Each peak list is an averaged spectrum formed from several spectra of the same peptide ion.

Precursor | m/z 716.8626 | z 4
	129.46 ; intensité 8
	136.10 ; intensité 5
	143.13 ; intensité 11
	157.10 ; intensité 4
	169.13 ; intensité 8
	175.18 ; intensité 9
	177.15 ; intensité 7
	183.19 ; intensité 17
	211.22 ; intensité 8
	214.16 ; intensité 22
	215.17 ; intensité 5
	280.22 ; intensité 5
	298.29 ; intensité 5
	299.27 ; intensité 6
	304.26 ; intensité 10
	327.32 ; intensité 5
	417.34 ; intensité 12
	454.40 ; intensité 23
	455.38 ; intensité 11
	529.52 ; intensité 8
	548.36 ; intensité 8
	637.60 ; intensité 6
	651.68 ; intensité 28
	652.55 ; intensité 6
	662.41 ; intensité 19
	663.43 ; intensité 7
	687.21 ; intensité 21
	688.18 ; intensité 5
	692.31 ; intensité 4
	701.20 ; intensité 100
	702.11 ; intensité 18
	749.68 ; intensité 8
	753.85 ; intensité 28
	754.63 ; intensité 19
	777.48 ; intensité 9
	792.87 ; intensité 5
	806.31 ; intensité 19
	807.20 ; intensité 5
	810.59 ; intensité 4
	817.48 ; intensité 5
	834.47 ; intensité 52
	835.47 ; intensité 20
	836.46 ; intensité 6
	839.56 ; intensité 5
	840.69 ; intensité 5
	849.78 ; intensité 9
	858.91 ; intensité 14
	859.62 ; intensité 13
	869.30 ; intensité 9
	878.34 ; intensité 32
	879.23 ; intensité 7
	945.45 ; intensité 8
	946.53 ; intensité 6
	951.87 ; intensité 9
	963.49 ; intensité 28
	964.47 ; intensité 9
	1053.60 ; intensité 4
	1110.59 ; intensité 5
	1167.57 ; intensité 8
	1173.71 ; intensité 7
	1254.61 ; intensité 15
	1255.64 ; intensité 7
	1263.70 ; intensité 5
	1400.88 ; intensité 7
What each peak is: imm Y at 136.10, b3++ at 143.13, y1-H2O at 157.10, y1 at 175.18, b2-NH3 at 211.22, y2 at 304.26, y3 at 417.34, b9++ at 529.52, y4 at 548.36, b11++ at 651.68, y5 at 662.41, y5 isotope at 663.43, b12++ at 701.20, b13++ at 749.68, y6 at 777.48, b14++ at 806.31, y7 at 834.47, y7 isotope at 835.47, b15-H2O++ at 840.69, b15++ at 849.78, b16-H2O++ at 869.30, b16++ at 878.34, y8-H2O at 945.45, b17++ at 951.87, y8 at 963.49, y8 isotope at 964.47, y9 at 1110.59, y10 at 1167.57, y11 at 1254.61, y11 isotope at 1255.64, b12 at 1400.88
ID: KVGYNPDK[+42.0106]IPFVPISGFEGDNMIER
Probability correct: 75%
Next best: K[+42.0106]VGYNPDKIPFVPISGFEGDNMIER, probability 15%; [+42.0106]-KVGYNPDKIPFVPISGFEGDNMIER, probability 5%
Positional isomers that this scan does not fully resolve.

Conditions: The origin of the sample is Zea mays. MS2 fragmentation method: HCD. The fragment scans are low resolution (about ±0.5 m/z).